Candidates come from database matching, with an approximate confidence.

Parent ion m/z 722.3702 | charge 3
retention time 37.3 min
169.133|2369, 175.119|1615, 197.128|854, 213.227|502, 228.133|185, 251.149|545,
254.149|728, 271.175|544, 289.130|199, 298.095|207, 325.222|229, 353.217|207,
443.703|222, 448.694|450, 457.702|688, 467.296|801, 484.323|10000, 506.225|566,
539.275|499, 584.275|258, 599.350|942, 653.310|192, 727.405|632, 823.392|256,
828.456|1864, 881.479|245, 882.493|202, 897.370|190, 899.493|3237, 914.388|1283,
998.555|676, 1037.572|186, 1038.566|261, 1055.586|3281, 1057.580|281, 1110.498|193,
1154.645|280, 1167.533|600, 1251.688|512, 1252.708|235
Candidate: KC[Carbamidomethyl]HLNTC[Carbamidomethyl]PVGVATQDPVLR
Posterior probability: 0.99
Molecular formula: C91H153N29O28S2 | Intensity explained: 95%
Fragment assignments: 169.133: PV-CO internal, 175.119: y1+, 197.128: PV internal, 228.133: LN internal, 251.149: HL internal, 254.149: PVG internal, 271.175: y2-NH3+, 289.130: b2+, 298.095: C[Carbamidomethyl]H internal, 353.217: PVGV internal, 448.694: b7-H2O++, 457.702: b7++, 467.296: y4-NH3+, 484.323: y4+, 506.225: b8++, 539.275: b4+, 584.275: b10++, 599.350: y5+, 653.310: b5+, 727.405: y6+, 828.456: y7+, 881.479: y8-H2O+, 897.370: b7-NH3+, 899.493: y8+, 914.388: b7+, 998.555: y9+, 1037.572: y10-H2O+, 1038.566: y10-NH3+, 1055.586: y10+, 1110.498: b9+, 1154.645: y11+, 1167.533: b10+, 1251.688: y12+

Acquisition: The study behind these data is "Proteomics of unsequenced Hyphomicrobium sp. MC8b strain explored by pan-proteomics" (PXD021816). Sample organism: Hyphomicrobium sp. MC8b. Recorded for this sample: strain: MC8b; material: cells; medium: mineral minimal medium; time: exponential phase; genome: PRJEB40967. Protein cleavage by trypsin. Instrument of acquisition: Q Exactive HF.